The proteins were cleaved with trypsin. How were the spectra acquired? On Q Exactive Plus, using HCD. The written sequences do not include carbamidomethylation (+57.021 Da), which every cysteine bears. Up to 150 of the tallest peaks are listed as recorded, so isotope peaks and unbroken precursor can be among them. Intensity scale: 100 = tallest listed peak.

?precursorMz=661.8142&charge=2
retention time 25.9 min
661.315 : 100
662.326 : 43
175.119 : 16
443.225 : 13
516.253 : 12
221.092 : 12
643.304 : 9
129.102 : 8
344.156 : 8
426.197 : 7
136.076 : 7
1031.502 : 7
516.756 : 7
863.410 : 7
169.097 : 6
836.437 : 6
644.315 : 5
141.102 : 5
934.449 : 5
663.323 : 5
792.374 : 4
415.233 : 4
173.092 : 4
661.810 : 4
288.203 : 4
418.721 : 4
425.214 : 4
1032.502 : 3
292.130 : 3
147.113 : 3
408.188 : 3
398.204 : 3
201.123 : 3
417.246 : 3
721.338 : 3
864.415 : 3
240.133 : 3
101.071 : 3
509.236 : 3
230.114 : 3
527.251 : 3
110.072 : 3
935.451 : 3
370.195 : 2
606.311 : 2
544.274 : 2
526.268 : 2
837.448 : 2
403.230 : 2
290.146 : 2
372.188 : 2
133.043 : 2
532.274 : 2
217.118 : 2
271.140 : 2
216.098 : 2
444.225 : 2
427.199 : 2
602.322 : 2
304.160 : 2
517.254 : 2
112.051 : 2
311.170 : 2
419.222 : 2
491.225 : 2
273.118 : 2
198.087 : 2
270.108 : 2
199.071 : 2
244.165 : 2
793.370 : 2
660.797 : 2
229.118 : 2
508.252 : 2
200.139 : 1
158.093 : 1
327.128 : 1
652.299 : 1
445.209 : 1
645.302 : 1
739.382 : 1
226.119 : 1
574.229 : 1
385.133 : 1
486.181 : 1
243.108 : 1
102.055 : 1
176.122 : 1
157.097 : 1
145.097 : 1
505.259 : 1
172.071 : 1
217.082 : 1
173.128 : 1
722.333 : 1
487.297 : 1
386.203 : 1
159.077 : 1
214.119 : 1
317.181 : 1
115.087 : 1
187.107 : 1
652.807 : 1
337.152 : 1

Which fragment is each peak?
101.071  Q immonium
102.055  E immonium
129.102  y(1)-H2O
136.076  Y immonium
147.113  y(1)
214.119  internal-AAA
221.092  b(2)
226.119  internal-GAP
240.133  internal-APA
292.130  b(3)
311.170  internal-APAA
386.203  y(3)-H2O
426.197  internal-PAAAD
427.199  internal-PAAAD iso1
505.259  y(4)
516.253  y(10) 2+
516.756  y(10) 2+ iso1
517.254  y(10) 2+ iso2
606.311  y(5)
721.338  y(6)
792.374  y(7)
863.410  y(8)
864.415  y(8) iso1
934.449  y(9)
935.451  y(9) iso1
1031.502  y(10)
1032.502  y(10) iso1

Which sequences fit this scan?
  YGAPAAADTTQEK (confidence 0.99)

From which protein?
Uncharacterized protein (GL50803_0033513, A8BK67, Giardia intestinalis), residues 429 to 441.

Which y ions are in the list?
y1, y4, y5, y6, y7, y8, y9 and y10.

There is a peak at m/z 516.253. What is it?
The ion observed at m/z 516.253 is y(10) 2+. It represents the last 10 residues (PAAADTTQEK), charge 2+.